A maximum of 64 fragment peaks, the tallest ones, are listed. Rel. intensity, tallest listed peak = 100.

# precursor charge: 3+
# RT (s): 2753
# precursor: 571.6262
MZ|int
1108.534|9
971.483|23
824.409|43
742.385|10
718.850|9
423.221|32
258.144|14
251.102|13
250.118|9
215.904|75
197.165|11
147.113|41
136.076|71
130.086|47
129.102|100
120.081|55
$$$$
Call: KIEAYHFSNTVFEK (0.90)
Modified residues: none; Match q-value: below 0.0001; Organism: Streptococcus mutans; Measured neutral mass: 1711.857 Da; Order not shown by the fragments: K1-Y5, S8-V11, F12-E13
Labelled peaks: 147.113 (y1), 423.221 (y3), 824.409 (y7), 971.483 (y8), 1108.534 (y9), 742.385 (b6), 129.102 (y1-H2O), 130.086 (y1-NH3), 258.144 (y2-H2O), 120.081 (imm. F), 136.076 (imm. Y)

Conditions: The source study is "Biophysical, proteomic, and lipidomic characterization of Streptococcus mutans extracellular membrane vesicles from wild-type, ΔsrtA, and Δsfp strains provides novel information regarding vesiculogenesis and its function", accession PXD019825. Derived from Streptococcus mutans serotype C. Protease: trypsin. Acquisition instrument: Q Exactive HF.